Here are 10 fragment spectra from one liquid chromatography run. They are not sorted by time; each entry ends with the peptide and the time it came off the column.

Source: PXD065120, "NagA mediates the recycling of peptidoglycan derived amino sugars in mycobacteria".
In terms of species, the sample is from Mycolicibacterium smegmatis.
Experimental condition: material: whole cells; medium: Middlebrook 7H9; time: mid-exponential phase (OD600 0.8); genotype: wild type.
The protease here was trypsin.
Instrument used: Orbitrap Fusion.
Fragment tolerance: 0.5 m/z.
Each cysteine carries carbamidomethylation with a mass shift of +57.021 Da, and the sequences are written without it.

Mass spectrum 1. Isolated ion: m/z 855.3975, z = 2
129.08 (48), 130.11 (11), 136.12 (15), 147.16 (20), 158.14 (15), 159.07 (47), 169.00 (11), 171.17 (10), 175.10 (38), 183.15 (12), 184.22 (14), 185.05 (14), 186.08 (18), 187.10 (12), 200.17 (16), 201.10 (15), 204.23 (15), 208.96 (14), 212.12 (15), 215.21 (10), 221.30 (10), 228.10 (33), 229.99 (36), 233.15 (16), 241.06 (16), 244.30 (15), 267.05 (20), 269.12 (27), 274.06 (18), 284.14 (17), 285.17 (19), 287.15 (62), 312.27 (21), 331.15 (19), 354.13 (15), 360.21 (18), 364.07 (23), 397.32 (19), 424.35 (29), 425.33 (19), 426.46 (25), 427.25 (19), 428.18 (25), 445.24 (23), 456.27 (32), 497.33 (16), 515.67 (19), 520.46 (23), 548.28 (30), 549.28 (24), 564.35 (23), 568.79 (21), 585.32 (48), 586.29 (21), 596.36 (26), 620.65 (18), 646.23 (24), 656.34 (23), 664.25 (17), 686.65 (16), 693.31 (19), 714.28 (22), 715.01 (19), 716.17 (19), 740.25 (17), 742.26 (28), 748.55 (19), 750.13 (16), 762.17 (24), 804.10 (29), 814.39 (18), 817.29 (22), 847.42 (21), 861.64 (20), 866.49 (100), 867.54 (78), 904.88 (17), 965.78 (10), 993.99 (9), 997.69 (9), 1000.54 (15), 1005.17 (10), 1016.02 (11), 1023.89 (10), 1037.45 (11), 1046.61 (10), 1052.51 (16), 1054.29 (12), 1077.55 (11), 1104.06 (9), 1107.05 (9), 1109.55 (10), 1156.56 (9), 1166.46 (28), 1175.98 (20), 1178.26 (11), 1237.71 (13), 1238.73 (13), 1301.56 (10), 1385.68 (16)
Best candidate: DNGWANSVPLAHEDGK (prob. 99%)
Annotated peaks:
  129.08 y1-H2O+
  147.16 y1+
  159.07 Imm-W
  204.23 y2+
  212.12 b2-H2O+
  229.99 b2+
  269.12 b3-H2O+
  287.15 b3+
  445.24 a4+
  456.27 b4-NH3+
  585.32 y5+
  586.29 y5+ isotope
  656.34 y6+
  866.49 y8+
  1052.51 y10+
  1237.71 y12+
Elution time: 50.8 minutes

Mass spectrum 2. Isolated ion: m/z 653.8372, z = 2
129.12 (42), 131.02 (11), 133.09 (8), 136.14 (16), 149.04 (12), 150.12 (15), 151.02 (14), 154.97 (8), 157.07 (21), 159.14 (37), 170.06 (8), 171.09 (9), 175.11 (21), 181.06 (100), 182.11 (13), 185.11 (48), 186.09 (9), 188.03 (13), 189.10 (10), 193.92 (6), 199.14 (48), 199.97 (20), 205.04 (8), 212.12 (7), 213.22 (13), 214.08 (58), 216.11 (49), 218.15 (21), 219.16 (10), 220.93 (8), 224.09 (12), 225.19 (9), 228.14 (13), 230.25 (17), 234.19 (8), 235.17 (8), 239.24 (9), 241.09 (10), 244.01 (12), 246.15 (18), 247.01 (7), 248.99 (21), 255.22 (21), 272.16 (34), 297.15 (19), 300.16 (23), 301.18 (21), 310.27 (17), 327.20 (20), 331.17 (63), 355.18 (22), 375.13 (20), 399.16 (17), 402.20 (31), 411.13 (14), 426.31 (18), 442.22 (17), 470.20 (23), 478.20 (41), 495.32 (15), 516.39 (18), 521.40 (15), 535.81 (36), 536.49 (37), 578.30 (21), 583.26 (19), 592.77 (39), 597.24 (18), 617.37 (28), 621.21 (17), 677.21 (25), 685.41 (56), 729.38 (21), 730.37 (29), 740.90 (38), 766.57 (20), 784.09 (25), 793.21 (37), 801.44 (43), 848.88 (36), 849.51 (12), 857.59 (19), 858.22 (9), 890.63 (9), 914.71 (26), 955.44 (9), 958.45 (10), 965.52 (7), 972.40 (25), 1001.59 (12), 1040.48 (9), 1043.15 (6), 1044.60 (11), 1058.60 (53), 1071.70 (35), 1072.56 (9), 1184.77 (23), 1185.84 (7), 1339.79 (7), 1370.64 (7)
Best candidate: TM(ox)GSLALTGQPSK (prob. 99%)
Annotated peaks:
  129.12 y1-H2O+
  216.11 y2-H2O+
  234.19 y2+
  248.99 b2+
  331.17 y3+
  375.13 b4-H2O+
  442.22 y4-NH3+
  478.20 a5+
  516.39 y5+
  617.37 y6+
  730.37 y7+
  801.44 y8+
  958.45 b10-H2O+
  1001.59 y10+
  1058.60 y11+
Elution time: 31.4 minutes

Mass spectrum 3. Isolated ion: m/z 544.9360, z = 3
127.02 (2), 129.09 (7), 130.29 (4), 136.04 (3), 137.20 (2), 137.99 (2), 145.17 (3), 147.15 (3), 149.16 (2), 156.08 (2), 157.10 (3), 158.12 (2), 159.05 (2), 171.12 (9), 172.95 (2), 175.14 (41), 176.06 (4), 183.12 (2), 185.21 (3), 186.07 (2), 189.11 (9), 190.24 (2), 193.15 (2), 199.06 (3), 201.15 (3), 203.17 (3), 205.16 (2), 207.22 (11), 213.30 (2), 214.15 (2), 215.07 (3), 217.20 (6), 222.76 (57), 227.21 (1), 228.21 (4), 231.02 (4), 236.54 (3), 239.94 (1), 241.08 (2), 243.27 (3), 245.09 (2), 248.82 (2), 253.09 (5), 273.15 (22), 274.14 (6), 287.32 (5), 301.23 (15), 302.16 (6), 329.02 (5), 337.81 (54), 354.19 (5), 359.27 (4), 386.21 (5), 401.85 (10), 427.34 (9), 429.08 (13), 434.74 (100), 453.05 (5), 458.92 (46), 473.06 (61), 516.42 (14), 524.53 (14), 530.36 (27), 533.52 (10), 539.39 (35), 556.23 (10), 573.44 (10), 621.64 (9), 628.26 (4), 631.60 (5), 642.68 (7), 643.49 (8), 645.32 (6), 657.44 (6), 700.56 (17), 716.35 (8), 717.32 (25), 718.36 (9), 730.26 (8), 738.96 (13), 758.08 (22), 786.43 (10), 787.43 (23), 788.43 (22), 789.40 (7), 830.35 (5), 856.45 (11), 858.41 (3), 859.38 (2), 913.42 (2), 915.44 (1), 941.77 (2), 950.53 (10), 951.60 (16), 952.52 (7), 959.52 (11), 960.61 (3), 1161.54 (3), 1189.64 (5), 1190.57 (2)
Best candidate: TDDNRDIETELRR (prob. 99%)
Annotated peaks:
  175.14 y1+
  189.11 a2+
  199.06 b2-H2O+
  217.20 b2+
  222.76 y3++
  287.32 y4++
  337.81 y5++
  359.27 b6++
  427.34 y3-NH3+
  434.74 y10+++
  458.92 y7++
  473.06 y11+++
  516.42 y8++
  539.39 precursor-H2O+++
  573.44 y4+
  657.44 y5-NH3+
  717.32 b6+
  718.36 b6+ isotope
  730.26 b12++
  786.43 y6-NH3+
  830.35 b7+
  959.52 b8+
  960.61 b8+ isotope
  1189.64 b10+
  1190.57 b10+ isotope
Elution time: 27.4 minutes

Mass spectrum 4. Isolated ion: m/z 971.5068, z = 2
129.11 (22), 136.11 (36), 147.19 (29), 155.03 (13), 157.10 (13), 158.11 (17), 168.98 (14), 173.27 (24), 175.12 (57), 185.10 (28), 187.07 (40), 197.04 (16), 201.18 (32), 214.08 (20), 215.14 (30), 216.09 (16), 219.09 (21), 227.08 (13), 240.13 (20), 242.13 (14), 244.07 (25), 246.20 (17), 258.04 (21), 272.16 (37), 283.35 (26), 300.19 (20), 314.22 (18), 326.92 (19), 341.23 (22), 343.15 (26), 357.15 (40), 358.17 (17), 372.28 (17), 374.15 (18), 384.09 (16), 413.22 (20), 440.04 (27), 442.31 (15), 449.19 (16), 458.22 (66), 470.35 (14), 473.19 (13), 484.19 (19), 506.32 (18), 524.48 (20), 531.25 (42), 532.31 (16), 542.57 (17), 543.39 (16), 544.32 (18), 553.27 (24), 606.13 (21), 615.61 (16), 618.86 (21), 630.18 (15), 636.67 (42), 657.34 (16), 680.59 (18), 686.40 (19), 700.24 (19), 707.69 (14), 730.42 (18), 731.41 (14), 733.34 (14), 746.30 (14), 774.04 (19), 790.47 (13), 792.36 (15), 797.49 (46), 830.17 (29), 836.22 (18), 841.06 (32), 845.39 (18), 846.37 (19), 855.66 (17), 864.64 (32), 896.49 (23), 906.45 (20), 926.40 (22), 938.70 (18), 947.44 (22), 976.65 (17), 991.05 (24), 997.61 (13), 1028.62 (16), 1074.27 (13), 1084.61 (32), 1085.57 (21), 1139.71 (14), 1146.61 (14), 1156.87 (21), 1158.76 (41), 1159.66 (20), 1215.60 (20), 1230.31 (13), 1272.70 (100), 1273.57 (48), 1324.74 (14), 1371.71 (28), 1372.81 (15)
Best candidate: TLGADLVGMSTVHETIAAR (prob. 99%)
Annotated peaks:
  157.10 y1-H2O+
  158.11 y1-NH3+
  175.12 y1+
  187.07 a2+
  197.04 b2-H2O+
  215.14 b2+
  244.07 a3+
  246.20 y2+
  272.16 b3+
  300.19 y3-NH3+
  343.15 b4+
  413.22 y4-NH3+
  458.22 b5+
  531.25 y5+
  532.31 y5+ isotope
  553.27 b6-H2O+
  636.67 y12++
  686.40 y13++
  797.49 y7+
  864.64 y17++
  896.49 y8+
  997.61 y9+
  1084.61 y10+
  1085.57 y10+ isotope
  1215.60 y11+
  1272.70 y12+
  1273.57 y12+ isotope
  1371.71 y13+
  1372.81 y13+ isotope
Elution time: 68.1 minutes

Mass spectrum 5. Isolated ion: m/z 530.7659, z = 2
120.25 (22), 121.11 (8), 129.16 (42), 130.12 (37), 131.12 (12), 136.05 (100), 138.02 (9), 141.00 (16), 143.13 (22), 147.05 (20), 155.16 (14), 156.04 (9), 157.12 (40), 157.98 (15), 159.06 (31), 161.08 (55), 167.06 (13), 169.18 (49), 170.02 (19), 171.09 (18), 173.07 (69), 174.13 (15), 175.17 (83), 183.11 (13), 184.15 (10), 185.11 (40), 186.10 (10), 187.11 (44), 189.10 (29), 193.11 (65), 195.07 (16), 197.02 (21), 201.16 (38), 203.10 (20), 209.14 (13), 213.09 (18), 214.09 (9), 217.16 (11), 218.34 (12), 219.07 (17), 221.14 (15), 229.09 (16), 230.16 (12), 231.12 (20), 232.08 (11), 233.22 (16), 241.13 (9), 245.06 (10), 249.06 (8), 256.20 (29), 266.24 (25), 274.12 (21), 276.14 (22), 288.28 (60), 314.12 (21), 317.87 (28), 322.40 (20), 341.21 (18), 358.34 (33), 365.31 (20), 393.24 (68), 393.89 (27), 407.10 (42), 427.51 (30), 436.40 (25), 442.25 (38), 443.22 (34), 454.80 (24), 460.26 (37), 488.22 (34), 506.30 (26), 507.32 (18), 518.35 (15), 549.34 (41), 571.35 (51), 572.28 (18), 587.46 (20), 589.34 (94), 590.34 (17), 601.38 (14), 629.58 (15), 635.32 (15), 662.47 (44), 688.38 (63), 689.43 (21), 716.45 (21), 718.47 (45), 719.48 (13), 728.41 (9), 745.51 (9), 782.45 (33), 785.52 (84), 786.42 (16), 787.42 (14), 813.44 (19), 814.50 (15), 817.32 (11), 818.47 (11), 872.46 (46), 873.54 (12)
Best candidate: GMSPVEWVR (prob. 99%)
Annotated peaks:
  157.12 y1-H2O+
  159.06 Imm-W
  161.08 a2+
  175.17 y1+
  189.10 b2+
  256.20 y2-H2O+
  274.12 y2+
  276.14 b3+
  393.24 y6++
  442.25 y3-H2O+
  460.26 y3+
  589.34 y4+
  590.34 y4+ isotope
  688.38 y5+
  689.43 y5+ isotope
  785.52 y6+
  786.42 y6+ isotope
  872.46 y7+
  873.54 y7+ isotope
Elution time: 58.4 minutes

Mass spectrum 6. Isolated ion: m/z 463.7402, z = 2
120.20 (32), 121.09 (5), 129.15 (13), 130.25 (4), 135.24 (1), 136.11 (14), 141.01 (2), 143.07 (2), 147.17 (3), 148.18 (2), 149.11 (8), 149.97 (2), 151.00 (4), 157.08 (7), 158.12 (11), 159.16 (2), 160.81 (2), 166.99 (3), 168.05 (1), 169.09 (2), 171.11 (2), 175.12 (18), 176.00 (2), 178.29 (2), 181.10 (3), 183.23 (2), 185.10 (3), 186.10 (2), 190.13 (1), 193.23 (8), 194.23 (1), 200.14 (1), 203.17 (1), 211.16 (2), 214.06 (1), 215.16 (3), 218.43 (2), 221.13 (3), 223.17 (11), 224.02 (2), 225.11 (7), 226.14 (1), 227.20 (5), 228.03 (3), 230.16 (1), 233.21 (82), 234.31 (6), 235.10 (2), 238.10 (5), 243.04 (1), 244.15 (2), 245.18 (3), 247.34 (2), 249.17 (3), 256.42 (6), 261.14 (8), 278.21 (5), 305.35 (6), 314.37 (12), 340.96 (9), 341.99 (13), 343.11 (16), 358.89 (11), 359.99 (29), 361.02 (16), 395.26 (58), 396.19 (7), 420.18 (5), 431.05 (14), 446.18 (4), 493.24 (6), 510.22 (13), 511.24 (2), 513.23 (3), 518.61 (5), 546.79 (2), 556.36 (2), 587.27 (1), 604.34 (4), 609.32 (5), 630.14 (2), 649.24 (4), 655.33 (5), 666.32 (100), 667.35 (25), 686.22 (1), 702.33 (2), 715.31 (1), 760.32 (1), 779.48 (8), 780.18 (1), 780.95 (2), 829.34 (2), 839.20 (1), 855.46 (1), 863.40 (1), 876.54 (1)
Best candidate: FIGVDGYR (prob. 99%)
Annotated peaks:
  136.11 Imm-Y
  157.08 y1-H2O+
  158.12 y1-NH3+
  175.12 y1+
  233.21 a2+
  261.14 b2+
  395.26 y3+
  396.19 y3+ isotope
  493.24 y4-NH3+
  510.22 y4+
  511.24 y4+ isotope
  609.32 y5+
  666.32 y6+
  667.35 y6+ isotope
  779.48 y7+
Elution time: 45.6 minutes

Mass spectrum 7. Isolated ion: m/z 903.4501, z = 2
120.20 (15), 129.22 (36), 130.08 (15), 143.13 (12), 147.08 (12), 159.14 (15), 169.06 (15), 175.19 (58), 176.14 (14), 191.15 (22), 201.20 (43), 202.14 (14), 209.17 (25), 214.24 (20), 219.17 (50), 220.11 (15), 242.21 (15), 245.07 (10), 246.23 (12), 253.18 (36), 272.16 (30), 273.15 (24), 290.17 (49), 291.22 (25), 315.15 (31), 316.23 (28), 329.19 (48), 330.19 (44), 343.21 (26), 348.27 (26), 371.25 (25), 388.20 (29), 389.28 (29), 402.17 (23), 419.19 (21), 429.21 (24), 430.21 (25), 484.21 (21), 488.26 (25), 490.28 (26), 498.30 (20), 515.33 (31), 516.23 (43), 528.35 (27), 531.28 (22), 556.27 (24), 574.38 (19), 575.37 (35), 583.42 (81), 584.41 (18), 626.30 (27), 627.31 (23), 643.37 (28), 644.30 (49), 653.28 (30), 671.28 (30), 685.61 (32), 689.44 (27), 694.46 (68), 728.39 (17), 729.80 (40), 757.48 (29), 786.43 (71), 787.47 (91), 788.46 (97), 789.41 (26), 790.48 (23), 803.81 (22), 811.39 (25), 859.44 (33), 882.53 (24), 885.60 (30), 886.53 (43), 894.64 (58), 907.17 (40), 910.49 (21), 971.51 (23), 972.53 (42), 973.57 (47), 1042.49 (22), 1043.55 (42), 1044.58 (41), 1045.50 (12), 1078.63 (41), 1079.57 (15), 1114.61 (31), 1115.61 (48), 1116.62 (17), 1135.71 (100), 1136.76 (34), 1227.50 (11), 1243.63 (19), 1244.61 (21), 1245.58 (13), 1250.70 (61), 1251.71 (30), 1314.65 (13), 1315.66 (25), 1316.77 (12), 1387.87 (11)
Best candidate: EAFAHDGPAVIDVHTAR (prob. 99%)
Annotated peaks:
  120.20 Imm-F
  175.19 y1+
  201.20 b2+
  246.23 y2+
  348.27 b3+
  419.19 b4+
  484.21 y4+
  528.35 a5+
  556.27 b5+
  583.42 y5+
  584.41 y5+ isotope
  643.37 a6+
  653.28 b6-H2O+
  671.28 b6+
  694.46 y13++
  728.39 b7+
  811.39 y7+
  894.64 precursor-H2O++
  910.49 y8+
  1078.63 y10+
  1079.57 y10+ isotope
  1135.71 y11+
  1136.76 y11+ isotope
  1250.70 y12+
  1251.71 y12+ isotope
  1387.87 y13+
Elution time: 37.1 minutes

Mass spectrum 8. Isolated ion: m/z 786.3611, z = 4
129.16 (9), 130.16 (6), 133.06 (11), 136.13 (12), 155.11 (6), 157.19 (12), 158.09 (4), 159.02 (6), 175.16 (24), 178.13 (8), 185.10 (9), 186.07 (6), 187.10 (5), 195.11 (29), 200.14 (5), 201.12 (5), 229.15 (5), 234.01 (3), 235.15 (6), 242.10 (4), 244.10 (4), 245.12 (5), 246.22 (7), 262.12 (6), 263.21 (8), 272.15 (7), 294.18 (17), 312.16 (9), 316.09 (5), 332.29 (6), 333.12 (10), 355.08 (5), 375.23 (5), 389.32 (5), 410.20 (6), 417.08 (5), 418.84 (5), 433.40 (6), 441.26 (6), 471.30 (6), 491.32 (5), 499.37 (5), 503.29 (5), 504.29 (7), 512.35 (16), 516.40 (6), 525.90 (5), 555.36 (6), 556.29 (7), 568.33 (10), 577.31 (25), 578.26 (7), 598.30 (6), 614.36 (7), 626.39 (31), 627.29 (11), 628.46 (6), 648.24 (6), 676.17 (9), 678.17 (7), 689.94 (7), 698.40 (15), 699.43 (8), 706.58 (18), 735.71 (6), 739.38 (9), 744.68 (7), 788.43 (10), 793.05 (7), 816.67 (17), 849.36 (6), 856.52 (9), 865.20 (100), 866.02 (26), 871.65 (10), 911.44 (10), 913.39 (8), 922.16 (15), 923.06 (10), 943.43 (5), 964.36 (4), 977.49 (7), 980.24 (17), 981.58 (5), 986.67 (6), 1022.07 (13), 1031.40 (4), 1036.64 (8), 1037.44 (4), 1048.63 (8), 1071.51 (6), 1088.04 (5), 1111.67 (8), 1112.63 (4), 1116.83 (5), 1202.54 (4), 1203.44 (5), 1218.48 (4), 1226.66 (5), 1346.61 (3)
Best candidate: GHVFNALGDCLDDPGYGKDFEHWSIHR (prob. 99%)
Annotated peaks:
  136.13 Imm-Y
  159.02 Imm-W
  175.16 y1+
  178.13 b2-NH3+
  195.11 b2+
  294.18 b3+
  312.16 y2+
  441.26 b4+
  512.35 y4+
  555.36 b5+
  577.31 y14+++
  626.39 b6+
  627.29 b6+ isotope
  698.40 y5+
  699.43 y5+ isotope
  706.58 y11++
  739.38 b7+
  816.67 y13++
  865.20 y14++
  911.44 b9+
  980.24 y16++
  1036.64 y17++
  1071.51 b10+
  1111.67 y8+
  1112.63 y8+ isotope
  1202.54 y20++
  1226.66 y9+
Elution time: 69.2 minutes

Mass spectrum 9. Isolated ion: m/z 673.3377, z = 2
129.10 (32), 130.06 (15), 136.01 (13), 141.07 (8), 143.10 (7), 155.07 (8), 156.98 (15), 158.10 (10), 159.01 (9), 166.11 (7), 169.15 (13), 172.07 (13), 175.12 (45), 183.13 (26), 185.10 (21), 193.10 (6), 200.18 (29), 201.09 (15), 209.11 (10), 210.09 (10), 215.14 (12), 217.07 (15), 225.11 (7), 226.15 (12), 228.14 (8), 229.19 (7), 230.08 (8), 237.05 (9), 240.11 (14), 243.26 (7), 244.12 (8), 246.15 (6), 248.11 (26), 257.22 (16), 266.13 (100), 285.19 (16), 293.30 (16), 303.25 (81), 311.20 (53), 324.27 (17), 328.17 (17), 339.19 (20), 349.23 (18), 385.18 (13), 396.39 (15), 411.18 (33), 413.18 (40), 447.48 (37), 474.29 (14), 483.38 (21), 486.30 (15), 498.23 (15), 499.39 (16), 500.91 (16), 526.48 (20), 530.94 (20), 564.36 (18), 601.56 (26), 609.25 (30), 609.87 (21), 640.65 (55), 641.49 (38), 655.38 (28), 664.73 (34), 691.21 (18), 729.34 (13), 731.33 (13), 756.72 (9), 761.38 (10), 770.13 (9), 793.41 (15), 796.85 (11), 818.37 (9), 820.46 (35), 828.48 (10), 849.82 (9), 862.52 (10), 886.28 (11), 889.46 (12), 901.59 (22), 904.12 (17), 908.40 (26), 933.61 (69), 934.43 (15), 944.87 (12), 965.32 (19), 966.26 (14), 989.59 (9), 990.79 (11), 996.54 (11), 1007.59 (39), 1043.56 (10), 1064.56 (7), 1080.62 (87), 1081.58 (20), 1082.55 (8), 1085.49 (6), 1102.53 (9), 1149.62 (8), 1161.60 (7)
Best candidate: GAHFIELCDKR (prob. 99%)
Annotated peaks:
  129.10 b2+
  175.12 y1+
  248.11 b3-H2O+
  266.13 b3+
  285.19 y2-H2O+
  303.25 y2+
  411.18 y6++
  413.18 b4+
  609.25 y9++
  655.38 b6+
  664.73 precursor-H2O++
  820.46 y6+
  933.61 y7+
  934.43 y7+ isotope
  1043.56 b9+
  1080.62 y8+
  1081.58 y8+ isotope
Elution time: 29.4 minutes

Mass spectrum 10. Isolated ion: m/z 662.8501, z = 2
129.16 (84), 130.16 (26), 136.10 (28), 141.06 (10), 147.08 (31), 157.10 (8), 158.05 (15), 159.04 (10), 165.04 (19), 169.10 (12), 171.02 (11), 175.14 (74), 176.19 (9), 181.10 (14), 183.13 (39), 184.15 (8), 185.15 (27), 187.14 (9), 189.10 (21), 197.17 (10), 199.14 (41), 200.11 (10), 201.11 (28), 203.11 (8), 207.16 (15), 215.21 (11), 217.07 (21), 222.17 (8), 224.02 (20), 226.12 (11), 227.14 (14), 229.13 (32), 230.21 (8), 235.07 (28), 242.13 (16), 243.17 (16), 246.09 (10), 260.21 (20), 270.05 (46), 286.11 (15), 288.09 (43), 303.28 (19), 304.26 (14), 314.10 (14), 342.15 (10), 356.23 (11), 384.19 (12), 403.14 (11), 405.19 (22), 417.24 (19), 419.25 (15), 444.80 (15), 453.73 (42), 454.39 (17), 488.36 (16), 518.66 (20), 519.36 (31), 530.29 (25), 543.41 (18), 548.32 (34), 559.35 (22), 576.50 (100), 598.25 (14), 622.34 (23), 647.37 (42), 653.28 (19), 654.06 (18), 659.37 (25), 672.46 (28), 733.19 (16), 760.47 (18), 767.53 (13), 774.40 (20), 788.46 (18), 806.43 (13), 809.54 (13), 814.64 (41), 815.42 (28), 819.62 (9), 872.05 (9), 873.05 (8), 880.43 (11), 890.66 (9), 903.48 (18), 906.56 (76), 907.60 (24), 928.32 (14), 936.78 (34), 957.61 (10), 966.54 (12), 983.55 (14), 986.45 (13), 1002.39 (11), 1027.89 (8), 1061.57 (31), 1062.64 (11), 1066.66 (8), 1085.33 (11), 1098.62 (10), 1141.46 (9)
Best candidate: ESAMPHLAEVIK (prob. 99%)
Annotated peaks:
  129.16 y1-H2O+
  147.08 y1+
  189.10 a2+
  199.14 b2-H2O+
  217.07 b2+
  242.13 y2-H2O+
  243.17 y2-NH3+
  260.21 y2+ or a3+
  270.05 b3-H2O+
  288.09 b3+
  419.25 b4+
  453.73 y8++
  488.36 y4+
  519.36 y9++
  559.35 y5+
  653.28 b6+
  672.46 y6+
  809.54 y7+
  906.56 y8+
  907.60 y8+ isotope
  966.54 b9+
Elution time: 46.6 minutes